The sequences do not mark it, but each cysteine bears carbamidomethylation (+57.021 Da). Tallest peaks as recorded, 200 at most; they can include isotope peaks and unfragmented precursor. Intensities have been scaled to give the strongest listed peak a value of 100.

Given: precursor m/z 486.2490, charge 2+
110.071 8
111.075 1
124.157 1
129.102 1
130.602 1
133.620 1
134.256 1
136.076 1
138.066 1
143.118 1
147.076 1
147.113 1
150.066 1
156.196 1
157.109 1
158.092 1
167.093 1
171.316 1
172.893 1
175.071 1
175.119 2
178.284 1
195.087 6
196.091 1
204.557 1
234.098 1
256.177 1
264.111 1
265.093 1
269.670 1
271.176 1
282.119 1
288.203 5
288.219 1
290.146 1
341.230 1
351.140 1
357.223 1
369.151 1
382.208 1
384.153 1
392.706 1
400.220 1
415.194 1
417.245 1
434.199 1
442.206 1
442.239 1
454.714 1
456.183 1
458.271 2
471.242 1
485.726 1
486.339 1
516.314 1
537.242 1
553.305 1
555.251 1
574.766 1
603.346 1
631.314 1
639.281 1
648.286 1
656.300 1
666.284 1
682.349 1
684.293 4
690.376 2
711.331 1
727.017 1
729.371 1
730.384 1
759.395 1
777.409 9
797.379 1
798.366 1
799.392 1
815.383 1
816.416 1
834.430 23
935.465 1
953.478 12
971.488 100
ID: HGSSSVELR (99%)
Modified residues: none
Monoisotopic mass: 970.4832 Da
Precursor mass error: +0.2 ppm
Cleavages seen: 8 of 8
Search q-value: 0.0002
Protein: Filaggrin-2 (FLG2, Q5D862)
Order taken from the database: none
Peak labels: imm H at 110.07 | imm H isotope at 111.08 | y1-H2O at 157.11 | y1-NH3 at 158.09 | a2 at 167.09 | y1 at 175.12 | b2 at 195.09 | b2 isotope at 196.09 | b3-H2O at 264.11 | y2-NH3 at 271.18 | b3 at 282.12 | y2 at 288.20 | b4-H2O at 351.14 | b4 at 369.15 | y3-NH3 at 400.22 | y3 at 417.25 | b5 at 456.18 | y4 at 516.31 | b6-H2O at 537.24 | b6 at 555.25 | y5 at 603.35 | a7 at 656.30 | b7-H2O at 666.28 | b7 at 684.29 | y6 at 690.38 | y7-H2O at 759.40 | y7 at 777.41 | b8 at 797.38 | y8-H2O at 816.42 | y8 at 834.43 | prec at 971.49

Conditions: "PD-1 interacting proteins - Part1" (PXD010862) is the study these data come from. The sample derives from Mus musculus. Sample conditions: material: CD4+ effector T cells; extract: Strep-Tactin affinity purification of PD-1 complexes. Proteolysis: trypsin. The instrument was Orbitrap Fusion Lumos. These are deconvoluted peaks, so an ion of higher charge, the precursor included, can appear at its 1+ m/z.